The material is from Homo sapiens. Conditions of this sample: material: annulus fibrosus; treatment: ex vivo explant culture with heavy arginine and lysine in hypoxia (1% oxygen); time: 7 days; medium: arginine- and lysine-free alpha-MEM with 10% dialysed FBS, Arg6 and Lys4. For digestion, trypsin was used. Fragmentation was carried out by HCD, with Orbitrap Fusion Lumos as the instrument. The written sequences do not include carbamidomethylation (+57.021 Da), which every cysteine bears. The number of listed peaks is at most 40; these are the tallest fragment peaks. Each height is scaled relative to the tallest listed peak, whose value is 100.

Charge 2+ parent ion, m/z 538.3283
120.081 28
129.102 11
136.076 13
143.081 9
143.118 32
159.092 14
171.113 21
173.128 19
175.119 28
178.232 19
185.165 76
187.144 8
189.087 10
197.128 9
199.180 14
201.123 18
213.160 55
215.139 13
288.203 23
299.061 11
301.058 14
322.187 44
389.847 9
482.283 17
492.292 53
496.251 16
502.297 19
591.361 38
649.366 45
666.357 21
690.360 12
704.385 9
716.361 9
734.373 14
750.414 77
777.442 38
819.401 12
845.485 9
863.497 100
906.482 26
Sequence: LVLTFVDRL
Probability: 99%
Mods: none
Formula: C51H86N12O13
Matched intensity: 45%
From protein: Cartilage intermediate layer protein 1 (CILP, O75339)
Location: 537-545
Neutral mass: 1074.642 Da
Cleavage: one end was not made by the enzyme
Order not shown by the fragments: L1-V2, V6-D7, R8-L9
Peak identities: y7 863.497, y6 750.414, a2 185.165, b2 213.160, y5 649.366, F immonium 120.081, y2 288.203, y4 502.297, int(LT) 215.139, y7-H2O 845.485, int(LT-H2O) 197.128, int(LT-CO) 187.144